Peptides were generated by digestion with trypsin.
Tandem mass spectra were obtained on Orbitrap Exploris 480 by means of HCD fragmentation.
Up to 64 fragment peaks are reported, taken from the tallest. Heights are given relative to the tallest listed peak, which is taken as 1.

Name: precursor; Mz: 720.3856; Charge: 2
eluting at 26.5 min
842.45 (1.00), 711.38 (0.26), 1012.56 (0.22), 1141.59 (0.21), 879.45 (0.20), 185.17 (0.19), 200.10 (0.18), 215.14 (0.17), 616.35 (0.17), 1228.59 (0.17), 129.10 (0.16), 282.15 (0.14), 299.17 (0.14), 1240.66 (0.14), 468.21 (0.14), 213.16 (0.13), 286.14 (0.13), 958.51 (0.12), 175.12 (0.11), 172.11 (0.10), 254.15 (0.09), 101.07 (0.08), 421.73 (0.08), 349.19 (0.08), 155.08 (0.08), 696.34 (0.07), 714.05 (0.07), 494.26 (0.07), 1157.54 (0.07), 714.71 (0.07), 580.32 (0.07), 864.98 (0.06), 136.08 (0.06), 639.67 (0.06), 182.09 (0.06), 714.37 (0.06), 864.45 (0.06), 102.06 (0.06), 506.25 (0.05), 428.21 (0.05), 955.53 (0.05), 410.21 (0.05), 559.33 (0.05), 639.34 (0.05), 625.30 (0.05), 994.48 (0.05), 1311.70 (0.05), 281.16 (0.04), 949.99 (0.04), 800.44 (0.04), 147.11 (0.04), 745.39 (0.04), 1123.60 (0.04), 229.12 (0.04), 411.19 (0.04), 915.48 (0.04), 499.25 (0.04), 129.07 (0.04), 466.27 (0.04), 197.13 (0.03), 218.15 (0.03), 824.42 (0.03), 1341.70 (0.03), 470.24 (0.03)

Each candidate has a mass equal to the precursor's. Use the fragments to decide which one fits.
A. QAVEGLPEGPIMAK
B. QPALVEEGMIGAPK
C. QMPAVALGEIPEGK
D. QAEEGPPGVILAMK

A fits best.

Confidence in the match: almost certain, 99%
Ion assignments:
842.45	y8
711.38	p-H2O++
1012.56	y10
1141.59	y11
200.10	b2
616.35	y6
129.10	y1-H2O
282.15	b3-NH3
299.17	b3
1240.66	y12
468.21	b5-NH3
286.14	int. VEG
172.11	a2
101.07	a1
421.73	y8++
349.19	y3
155.08	int. GP
494.26	int. PEGPI
580.32	b6-H2O
182.09	b2-H2O
102.06	imm E
428.21	b4
955.53	y9
410.21	b4-H2O
559.33	y5
625.30	int. PEGPIM
1311.70	y13
281.16	b3-H2O
147.11	y1
745.39	y7
1123.60	y11-H2O
229.12	int. VE
411.19	b4-NH3
218.15	y2
824.42	b8